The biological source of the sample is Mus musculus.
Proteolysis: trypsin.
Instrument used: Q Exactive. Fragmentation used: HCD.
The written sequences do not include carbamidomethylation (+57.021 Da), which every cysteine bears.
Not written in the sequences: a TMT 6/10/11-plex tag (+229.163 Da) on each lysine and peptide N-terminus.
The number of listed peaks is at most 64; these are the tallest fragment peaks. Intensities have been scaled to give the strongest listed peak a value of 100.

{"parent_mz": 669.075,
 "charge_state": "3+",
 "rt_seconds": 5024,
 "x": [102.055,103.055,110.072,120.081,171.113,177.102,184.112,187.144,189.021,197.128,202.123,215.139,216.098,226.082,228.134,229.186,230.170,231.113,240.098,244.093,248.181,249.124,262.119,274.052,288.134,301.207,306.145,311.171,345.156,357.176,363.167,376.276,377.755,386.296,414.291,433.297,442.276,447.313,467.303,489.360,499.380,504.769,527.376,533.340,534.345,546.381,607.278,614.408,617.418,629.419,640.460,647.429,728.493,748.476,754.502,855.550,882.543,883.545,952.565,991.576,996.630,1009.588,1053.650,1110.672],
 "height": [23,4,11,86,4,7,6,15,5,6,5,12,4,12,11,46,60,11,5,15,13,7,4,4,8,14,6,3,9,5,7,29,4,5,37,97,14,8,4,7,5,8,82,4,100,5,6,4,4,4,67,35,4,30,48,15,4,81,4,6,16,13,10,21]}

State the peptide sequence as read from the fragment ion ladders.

Since the precursor at m/z 669.075 has charge 3+, its neutral mass is 2004.203 Da.

y series from the C-terminal end, starting value H2O + H+ (19.018):
y1 376.276: +357.258 = K(+229.16)
y2 433.297: +57.021 = G
y3 534.345: +101.048 = T
y4 647.429: +113.084 = L/I
y5 748.476: +101.047 = T
y7 952.565: +204.089 = a gap consistent with F + G
y8 1009.588: +57.023 = G
Remaining mass between the last y ion and MH+: 995.62 = residues left unassigned

b ions read from the N-terminal end; the starting point is a proton (1.007):
b1 301.207: +300.200 = A with the terminal +229.16
b2 414.291: +113.084 = L/I
b3 527.376: +113.085 = L/I
b4 640.460: +113.084 = L/I
b5 754.502: +114.042 = N
b6 883.545: +129.043 = E
b7 996.630: +113.085 = L/I
b8 1053.650: +57.020 = G
b9 1110.672: +57.022 = G

b 1110.672 plus y 748.476 differs from the neutral mass plus two protons by 147.07 = F

The matching peptide is ALLLNELGGFTLTGK; 2004.203 Da is its calculated mass. The mass differences alone cannot distinguish L from I.

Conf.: high, 99%
Interpreted peaks:
m/z 102.06: immonium E
m/z 120.08: immonium F
m/z 171.11: int LG
m/z 187.14: int TL-CO
m/z 197.13: int TL-H2O
m/z 215.14: int TL
m/z 216.10: int NE-CO
m/z 226.08: int NE-H2O
m/z 228.13: int LN
m/z 230.17: tag ion
m/z 231.11: int FT-H2O
m/z 244.09: int NE
m/z 249.12: int FT
m/z 262.12: int GGF
m/z 288.13: int GFT-H2O
m/z 301.21: b1
m/z 306.15: int GFT
m/z 357.18: int LNE
m/z 363.17: int GGFT
m/z 376.28: y1
m/z 386.30: a2
m/z 414.29: b2
m/z 433.30: y2
m/z 499.38: a3
m/z 527.38: b3
m/z 534.35: y3
m/z 629.42: y4-H2O
m/z 640.46: b4
m/z 647.43: y4
m/z 748.48: y5
m/z 754.50: b5
m/z 855.55: a6
m/z 883.55: b6
m/z 952.57: y7
m/z 991.58: y8-H2O
m/z 996.63: b7
m/z 1009.59: y8
m/z 1053.65: b8
m/z 1110.67: b9